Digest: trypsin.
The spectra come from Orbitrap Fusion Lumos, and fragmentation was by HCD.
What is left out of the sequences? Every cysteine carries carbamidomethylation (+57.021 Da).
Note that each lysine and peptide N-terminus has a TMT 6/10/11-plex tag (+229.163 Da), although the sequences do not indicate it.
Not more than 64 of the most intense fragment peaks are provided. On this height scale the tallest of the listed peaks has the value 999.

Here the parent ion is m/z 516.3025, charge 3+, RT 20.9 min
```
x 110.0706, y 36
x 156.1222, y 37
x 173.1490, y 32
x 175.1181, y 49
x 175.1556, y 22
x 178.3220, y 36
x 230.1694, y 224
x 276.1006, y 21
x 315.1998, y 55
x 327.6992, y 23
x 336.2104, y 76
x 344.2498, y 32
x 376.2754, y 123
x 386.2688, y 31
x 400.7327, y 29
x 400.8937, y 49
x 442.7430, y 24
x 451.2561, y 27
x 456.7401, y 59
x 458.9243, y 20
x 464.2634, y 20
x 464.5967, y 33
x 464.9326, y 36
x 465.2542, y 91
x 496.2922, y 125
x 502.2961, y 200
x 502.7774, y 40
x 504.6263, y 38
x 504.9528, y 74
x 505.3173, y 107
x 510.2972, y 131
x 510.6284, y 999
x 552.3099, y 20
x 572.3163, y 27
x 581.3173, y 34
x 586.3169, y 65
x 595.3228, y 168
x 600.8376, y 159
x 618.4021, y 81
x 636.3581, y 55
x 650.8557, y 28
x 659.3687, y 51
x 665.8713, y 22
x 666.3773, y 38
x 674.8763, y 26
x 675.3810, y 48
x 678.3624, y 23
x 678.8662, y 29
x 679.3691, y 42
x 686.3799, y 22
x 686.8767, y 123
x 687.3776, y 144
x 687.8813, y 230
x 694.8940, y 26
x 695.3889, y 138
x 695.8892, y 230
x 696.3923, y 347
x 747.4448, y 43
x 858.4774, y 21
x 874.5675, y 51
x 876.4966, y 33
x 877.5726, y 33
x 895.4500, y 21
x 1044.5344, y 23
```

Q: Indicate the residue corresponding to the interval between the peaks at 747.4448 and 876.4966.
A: The two peaks differ by 129.0518; this matches glutamate (E), residue mass 129.0426.

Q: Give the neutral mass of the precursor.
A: 1545.886 Da, i.e. (m/z − 1.00728) × 3.

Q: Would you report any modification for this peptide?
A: No.

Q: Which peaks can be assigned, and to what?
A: y1 +K 376.2754; y2 +E 505.3173; y3 +I 618.4021; y4 +E 747.4448; y5 +E 876.4966; y7^2 +ER 581.3173; b1 +R 386.2688; b3^2 +ER 336.2104; b4^2 +E 400.7327; b5^2 +E 465.2542; b7^2 +IE 586.3169; y5-H2O 858.4774; y7-H2O^2 572.3163; b3-NH3^2 327.6992; b5-NH3^2 456.7401; prec-H2O^3 510.2972; prec-NH3^3 510.6284; cleaved tag 230.1694

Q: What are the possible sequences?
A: REREEIEK - 0.99

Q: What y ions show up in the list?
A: y1, y2, y3, y4, y5 and y7.